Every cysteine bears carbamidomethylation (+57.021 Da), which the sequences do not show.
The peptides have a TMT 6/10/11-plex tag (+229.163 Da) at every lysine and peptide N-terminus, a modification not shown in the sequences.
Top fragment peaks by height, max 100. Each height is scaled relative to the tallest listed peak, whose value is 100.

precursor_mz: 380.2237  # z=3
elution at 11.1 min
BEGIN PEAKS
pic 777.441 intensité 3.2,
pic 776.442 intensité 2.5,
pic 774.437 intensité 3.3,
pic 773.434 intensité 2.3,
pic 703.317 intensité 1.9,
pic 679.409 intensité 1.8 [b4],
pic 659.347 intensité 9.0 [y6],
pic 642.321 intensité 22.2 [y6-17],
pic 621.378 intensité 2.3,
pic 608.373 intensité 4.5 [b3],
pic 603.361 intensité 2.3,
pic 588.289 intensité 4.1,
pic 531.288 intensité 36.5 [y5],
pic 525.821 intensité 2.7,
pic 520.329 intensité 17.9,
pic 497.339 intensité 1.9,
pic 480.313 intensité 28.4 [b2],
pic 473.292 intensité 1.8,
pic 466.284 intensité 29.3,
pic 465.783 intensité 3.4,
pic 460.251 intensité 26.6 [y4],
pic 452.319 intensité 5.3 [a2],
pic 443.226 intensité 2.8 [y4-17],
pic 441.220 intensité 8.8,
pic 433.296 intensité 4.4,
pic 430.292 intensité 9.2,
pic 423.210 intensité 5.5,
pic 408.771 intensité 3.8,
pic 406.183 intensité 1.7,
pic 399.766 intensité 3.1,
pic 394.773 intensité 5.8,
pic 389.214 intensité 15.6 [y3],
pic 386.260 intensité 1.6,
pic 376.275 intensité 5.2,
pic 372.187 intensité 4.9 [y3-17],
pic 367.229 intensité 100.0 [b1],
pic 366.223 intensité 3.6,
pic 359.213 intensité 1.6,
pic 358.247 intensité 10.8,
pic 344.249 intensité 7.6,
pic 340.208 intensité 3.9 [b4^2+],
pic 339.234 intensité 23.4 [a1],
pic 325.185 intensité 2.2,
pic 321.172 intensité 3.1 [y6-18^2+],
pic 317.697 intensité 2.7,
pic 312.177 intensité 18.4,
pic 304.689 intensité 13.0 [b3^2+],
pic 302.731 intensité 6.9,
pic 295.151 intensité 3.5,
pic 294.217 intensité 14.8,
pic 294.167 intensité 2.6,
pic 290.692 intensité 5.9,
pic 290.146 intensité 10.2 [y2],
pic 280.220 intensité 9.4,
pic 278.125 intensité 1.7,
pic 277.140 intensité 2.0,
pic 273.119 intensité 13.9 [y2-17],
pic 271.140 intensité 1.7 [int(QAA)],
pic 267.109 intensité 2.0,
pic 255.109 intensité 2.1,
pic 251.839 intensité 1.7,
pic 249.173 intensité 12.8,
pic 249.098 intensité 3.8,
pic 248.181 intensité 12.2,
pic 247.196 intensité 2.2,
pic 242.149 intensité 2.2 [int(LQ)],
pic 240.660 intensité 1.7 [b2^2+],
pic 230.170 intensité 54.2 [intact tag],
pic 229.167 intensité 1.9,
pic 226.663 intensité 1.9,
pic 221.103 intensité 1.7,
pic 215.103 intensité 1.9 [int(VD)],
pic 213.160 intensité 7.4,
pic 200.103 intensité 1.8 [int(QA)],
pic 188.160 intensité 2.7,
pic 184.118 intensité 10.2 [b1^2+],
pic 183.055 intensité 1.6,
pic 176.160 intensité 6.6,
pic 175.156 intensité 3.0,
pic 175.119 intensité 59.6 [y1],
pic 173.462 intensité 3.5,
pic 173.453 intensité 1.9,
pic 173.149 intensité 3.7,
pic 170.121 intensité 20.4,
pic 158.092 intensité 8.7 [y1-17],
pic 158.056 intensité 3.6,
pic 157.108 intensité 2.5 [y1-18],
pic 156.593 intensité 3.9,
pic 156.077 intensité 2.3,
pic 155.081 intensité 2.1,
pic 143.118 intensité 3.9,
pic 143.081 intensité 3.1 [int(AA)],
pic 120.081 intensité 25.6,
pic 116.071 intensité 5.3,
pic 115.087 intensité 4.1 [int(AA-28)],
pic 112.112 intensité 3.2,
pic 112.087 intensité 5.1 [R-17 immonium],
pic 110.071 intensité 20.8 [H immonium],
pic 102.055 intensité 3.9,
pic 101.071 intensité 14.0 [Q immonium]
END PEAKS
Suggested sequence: HLQAAVDR [firm, 99%]
Modifications: only the fixed ones
Calculated mass: 1137.6457 Da
Error: +3.1 ppm
Intensity explained: 58%
Cleavages seen: 7 of 7
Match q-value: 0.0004
Protein's organism: Homo sapiens
Precursor neutral mass: 1137.649 Da
Order not shown by the fragments: none

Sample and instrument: Sample source (organism): Homo sapiens. Sample details: material: sperm from semen; clinical group: normal. Digestion enzyme: trypsin. How were the spectra acquired? On Orbitrap Fusion, using HCD.